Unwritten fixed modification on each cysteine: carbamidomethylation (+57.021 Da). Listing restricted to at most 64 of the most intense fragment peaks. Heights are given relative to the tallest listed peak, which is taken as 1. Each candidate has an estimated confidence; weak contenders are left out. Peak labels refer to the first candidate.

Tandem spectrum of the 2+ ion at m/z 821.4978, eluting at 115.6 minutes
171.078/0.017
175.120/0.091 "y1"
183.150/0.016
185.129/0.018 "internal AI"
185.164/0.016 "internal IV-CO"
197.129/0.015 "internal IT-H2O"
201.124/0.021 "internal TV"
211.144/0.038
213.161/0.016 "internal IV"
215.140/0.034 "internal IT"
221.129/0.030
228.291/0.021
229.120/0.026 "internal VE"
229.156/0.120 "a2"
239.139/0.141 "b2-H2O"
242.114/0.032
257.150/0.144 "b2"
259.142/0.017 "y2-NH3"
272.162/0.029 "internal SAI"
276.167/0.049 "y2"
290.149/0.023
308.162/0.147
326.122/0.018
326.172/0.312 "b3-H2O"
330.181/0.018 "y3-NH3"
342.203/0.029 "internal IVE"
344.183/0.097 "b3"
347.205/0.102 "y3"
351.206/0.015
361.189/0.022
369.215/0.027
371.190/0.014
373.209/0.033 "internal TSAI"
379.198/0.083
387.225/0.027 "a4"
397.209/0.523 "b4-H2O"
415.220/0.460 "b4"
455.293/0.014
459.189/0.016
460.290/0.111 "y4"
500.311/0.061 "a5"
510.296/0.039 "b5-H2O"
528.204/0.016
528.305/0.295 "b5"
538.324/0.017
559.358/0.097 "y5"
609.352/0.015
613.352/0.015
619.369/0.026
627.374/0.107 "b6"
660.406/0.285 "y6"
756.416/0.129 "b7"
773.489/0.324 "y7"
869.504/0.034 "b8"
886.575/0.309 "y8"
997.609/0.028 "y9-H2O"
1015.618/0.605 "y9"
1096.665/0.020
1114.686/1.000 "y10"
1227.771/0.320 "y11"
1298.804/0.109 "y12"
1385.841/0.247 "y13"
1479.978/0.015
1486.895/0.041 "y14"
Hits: {"[Acetyl]-LTSAIVELITVLATR": "fairly high, 90%"}
Modified residues: acetylation on the N-terminus | Elemental formula: C74H132N18O23 | Monoisotopic mass: 1640.9713 Da | Bond coverage: 14 of 14 | Residues the ladder does not order: none

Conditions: Material from Bombyx mori was analysed. Experimental condition: material: whole animal; time: pupa, day 3 post-pupation; stage: pupa. Digestion: trypsin. These are HCD spectra acquired on Orbitrap Exploris 480.